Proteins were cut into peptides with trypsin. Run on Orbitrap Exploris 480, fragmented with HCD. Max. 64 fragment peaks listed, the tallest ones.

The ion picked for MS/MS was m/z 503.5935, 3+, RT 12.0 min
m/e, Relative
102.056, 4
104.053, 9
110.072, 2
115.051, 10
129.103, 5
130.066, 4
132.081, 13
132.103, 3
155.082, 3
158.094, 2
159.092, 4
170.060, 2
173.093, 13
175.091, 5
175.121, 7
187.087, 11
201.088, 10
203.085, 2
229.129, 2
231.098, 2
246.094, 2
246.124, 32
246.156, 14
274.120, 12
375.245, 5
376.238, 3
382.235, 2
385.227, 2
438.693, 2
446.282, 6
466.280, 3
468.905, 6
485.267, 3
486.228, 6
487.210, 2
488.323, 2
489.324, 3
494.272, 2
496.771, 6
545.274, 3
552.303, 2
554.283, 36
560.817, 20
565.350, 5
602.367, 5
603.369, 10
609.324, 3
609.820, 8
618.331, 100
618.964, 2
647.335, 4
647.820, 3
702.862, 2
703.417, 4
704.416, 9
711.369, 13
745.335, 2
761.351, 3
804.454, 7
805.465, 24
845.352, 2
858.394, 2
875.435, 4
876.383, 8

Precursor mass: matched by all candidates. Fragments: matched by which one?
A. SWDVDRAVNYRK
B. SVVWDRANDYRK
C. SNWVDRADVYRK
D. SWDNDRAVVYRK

Best fit: D

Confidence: 0.99
Assignments: 129.103 (y(1)-H2O) | 159.092 (imm(W)) | 246.124 (a(2)) | 274.120 (b(2)) | 446.282 (y(7)^2+) | 466.280 (y(3)) | 552.303 (y(9)-NH3^2+) | 560.817 (y(9)^2+) | 565.350 (y(4)) | 609.324 (y(10)-H2O^2+) | 609.820 (y(10)-NH3^2+) | 618.331 (y(10)^2+) | 702.862 (y(11)-NH3^2+) | 711.369 (y(11)^2+) | 845.352 (b(7))